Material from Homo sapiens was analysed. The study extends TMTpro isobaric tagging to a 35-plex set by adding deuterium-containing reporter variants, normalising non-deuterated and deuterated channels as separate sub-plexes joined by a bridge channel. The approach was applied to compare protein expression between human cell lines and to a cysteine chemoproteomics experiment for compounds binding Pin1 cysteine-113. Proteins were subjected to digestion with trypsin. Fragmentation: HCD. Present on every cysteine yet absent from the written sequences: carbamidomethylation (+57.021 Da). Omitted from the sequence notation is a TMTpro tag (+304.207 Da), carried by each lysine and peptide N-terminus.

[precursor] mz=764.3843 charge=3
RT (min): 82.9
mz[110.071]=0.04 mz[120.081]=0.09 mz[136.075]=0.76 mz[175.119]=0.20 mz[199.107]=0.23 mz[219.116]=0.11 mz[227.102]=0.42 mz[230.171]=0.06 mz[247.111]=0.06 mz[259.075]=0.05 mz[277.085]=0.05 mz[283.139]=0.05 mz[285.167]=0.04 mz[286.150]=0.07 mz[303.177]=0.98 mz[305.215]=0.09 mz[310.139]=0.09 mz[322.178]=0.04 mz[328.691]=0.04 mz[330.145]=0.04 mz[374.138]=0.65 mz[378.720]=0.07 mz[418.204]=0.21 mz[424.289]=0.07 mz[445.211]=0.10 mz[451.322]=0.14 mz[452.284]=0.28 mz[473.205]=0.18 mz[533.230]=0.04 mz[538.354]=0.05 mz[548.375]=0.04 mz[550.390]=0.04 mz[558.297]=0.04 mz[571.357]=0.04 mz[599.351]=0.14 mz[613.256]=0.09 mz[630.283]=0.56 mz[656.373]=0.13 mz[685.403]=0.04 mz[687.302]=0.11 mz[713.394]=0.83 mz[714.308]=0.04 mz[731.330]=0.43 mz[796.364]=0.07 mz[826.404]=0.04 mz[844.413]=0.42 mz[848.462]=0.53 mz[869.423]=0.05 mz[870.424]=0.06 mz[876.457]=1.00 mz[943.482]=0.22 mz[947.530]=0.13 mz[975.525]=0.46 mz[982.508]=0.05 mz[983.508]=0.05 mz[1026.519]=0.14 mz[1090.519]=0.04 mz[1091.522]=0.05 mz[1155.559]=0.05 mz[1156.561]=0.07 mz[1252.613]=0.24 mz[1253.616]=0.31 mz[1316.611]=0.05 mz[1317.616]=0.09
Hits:
1) FFGGYVPEM(ox)VLTPDDQR - 0.99
Modifications: oxidation on M9
Chemical formula: C98[13C]7H156N22[15N]2O31S
Calculated mass: 2290.1265 Da
Precursor mass error: +2.0 ppm
Share of listed intensity explained: 89%
Cleavages seen: 15 of 16
From protein: Methionine--tRNA ligase, cytoplasmic (MARS1, P56192)
Residues: 664-680
Measured neutral mass: 2290.131 Da
Matched peaks:
120.081 → imm F
136.075 → imm Y
175.119 → y1
199.107 → internal-TP
219.116 → internal-M(ox)V-CO
227.102 → internal-PE
247.111 → internal-M(ox)V
259.075 → internal-EM(ox)-H2O
277.085 → internal-EM(ox)
285.167 → y2-H2O
286.150 → y2-NH3
303.177 → y2
305.215 → whole tag
374.138 → internal-PEM(ox)
418.204 → y3
424.289 → a1
452.284 → b1
473.205 → internal-VPEM(ox)
533.230 → y4
571.357 → a2
599.351 → b2
613.256 → y5-NH3
630.283 → y5
656.373 → b3
685.403 → a4
713.394 → b4
714.308 → y6-NH3
731.330 → y6
826.404 → y7-H2O
844.413 → y7
848.462 → a5
876.457 → b5
943.482 → y8
947.530 → a6
975.525 → b6
1026.519 → y9-CH4SO
1090.519 → y9
1091.522 → y9 isotope
1155.559 → y10-CH4SO
1156.561 → y10-CH4SO isotope
1252.613 → y11-CH4SO
1253.616 → y11-CH4SO isotope
1316.611 → y11